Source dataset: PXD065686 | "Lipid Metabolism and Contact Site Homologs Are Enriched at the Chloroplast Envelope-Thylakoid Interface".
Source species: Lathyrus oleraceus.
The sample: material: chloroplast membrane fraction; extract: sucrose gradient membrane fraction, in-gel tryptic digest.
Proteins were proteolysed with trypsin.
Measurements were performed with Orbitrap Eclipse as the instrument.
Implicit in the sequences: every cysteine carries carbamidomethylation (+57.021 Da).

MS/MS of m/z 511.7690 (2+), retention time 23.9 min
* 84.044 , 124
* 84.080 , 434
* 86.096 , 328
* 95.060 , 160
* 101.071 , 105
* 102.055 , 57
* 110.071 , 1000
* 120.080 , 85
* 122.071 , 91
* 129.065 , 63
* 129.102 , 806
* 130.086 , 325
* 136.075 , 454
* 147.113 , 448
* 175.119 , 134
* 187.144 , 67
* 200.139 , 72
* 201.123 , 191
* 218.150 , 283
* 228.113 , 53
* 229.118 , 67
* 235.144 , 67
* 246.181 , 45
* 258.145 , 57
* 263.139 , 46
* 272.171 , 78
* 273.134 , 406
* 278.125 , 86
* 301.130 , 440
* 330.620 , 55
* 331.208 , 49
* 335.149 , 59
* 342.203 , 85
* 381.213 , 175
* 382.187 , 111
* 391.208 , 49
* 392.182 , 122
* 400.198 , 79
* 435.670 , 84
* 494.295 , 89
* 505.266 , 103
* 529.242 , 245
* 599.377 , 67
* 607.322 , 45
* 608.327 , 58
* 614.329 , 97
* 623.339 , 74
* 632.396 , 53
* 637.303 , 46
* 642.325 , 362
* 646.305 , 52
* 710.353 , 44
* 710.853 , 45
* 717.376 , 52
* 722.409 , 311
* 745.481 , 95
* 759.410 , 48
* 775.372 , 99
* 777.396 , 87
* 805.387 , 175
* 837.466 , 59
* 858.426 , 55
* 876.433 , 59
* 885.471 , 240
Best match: HYVELYAK - 99%
Chemical formula: C49H71N11O13
Intensity explained: 79%
Bond coverage: 7 of 7
Protein: L-ascorbate peroxidase (KIW84_073920, A0A9D4ZZP7)
Location: 254-261
Taxon: Pisum sativum
Observed mass: 1021.523 Da
Ions assigned:
84.044  E-H2O immonium
84.080  K-NH3 immonium
86.096  L/I immonium
102.055  E immonium
110.071  H immonium
129.102  y1-H2O
130.086  y1-NH3
136.075  Y immonium
147.113  y1
200.139  y2-H2O
201.123  y2-NH3
218.150  y2
229.118  int. VE
235.144  int. YV-CO
263.139  int. YV
273.134  a2
301.130  b2
342.203  int. VEL
381.213  y3
382.187  b3-H2O
392.182  int. YVE
400.198  b3
494.295  y4
505.266  int. YVEL
529.242  b4
614.329  a5
623.339  y5
642.325  b5
722.409  y6
777.396  a6
805.387  b6
876.433  b7
885.471  y7